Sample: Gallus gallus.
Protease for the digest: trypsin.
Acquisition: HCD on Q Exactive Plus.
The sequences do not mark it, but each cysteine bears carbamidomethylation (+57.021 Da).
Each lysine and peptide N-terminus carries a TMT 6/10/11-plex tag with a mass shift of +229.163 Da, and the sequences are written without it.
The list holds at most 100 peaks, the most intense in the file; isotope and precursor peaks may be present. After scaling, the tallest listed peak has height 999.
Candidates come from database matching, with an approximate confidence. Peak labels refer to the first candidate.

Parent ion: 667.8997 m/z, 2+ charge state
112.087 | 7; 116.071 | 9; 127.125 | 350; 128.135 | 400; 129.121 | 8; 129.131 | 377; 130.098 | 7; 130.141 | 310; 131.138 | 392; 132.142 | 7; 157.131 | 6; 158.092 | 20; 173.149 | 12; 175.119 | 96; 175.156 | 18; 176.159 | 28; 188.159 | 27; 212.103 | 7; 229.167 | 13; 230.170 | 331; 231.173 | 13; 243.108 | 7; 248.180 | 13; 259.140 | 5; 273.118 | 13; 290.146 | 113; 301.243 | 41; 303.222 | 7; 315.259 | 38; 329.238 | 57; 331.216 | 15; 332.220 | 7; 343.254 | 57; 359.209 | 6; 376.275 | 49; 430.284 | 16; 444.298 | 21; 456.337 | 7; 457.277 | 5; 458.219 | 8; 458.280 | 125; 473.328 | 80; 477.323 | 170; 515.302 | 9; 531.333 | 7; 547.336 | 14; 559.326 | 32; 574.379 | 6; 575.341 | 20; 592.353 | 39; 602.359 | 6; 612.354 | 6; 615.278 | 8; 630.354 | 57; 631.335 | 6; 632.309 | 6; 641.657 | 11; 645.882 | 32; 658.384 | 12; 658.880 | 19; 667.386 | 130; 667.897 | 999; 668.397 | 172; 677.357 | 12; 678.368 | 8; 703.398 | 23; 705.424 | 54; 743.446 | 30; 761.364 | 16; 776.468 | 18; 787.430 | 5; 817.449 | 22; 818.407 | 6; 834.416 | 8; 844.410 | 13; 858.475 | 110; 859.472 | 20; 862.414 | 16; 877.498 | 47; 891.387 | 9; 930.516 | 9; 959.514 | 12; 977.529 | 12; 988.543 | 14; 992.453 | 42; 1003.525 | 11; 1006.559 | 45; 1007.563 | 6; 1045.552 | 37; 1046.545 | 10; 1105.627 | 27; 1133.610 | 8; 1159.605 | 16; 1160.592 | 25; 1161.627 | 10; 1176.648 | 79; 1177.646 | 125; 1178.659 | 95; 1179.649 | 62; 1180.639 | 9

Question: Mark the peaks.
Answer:
376.275: y1 +K
477.323: y2 +T
592.353: y3 +D
705.424: y4 +L
776.468: y5 +A
1006.559: y7 +ET
329.238: b1 +V
458.280: b2 +E
559.326: b3 +T
743.446: b5 +AL
858.475: b6 +D
959.514: b7 +T
988.543: y7-H2O
612.354: b4-H2O
301.243: a1
430.284: a2
531.333: a3
667.897: prec(2+)
230.170: cleaved tag
127.125: tag reporter
128.135: tag reporter
129.131: tag reporter
130.141: tag reporter
131.138: tag reporter
132.142: tag reporter M+1
231.173: cleaved tag M+1
668.397: prec(2+) M+1
859.472: b6 M+1
1007.563: y7 M+1

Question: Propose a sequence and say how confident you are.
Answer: VETALDTK (prob. 0.99)

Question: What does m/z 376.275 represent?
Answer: The peak at m/z 376.275 is the ion y1, which here means the last residue (K), charge 1+.

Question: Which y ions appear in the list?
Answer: y1, y2, y3, y4, y5 and y7.

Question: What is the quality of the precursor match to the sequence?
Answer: From the calculated m/z, 667.9002, an error of -0.8 ppm follows.